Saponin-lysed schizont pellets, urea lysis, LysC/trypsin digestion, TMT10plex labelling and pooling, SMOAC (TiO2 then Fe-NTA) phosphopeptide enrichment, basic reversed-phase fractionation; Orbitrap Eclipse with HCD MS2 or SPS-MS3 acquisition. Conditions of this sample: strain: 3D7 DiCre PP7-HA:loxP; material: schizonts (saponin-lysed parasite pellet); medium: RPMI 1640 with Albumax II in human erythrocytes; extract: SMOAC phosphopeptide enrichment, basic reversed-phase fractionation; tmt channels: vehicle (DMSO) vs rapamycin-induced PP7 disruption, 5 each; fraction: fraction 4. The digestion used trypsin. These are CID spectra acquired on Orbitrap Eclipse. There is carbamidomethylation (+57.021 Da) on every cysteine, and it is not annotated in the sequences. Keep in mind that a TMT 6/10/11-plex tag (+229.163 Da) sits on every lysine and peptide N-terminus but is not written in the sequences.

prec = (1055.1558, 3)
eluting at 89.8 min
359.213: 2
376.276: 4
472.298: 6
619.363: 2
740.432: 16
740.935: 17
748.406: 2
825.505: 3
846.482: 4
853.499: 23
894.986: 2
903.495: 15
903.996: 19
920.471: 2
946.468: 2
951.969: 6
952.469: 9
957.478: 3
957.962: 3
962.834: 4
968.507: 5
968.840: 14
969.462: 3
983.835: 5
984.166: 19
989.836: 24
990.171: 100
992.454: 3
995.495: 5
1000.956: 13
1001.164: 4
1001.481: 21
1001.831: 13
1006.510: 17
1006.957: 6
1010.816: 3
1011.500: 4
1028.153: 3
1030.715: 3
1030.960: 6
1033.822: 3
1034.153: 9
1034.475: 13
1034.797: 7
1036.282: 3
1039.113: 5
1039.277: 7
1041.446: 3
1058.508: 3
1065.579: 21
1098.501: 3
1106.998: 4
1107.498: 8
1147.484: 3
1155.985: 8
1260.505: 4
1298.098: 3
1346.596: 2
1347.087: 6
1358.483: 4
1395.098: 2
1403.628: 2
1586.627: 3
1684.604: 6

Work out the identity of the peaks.
y1 = 376.276 | y3 = 619.363 | y4 = 748.406 | y8 = 1358.483 | y11 = 1684.604 | y15²⁺ = 1155.985 | y19²⁺ = 1346.596 | b1 = 359.213 | b2 = 472.298 | b6 = 853.499 | b8 = 1065.579 | b10²⁺ = 740.432 | b13²⁺ = 903.495 | y6-H3PO4 = 946.468 | y8-H3PO4 = 1260.505 | y11-H3PO4 = 1586.627 | y13-H3PO4²⁺ = 1000.956 | y15-H3PO4²⁺ = 1106.998 | b13-NH3²⁺ = 894.986 | b14-NH3²⁺ = 968.507 | a6 = 825.505 | p-CH4SO³⁺ = 1033.822 | b10²⁺ iso1 = 740.935 | b13²⁺ iso1 = 903.996 | p-CH4SO³⁺ iso1 = 1034.153 | y15-H3PO4²⁺ iso1 = 1107.498 | y19²⁺ iso1 = 1347.087

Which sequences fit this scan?
ELPNGIPDGKPNDM[Oxidation]S[Phospho]S[Phospho]EENEK (0.99)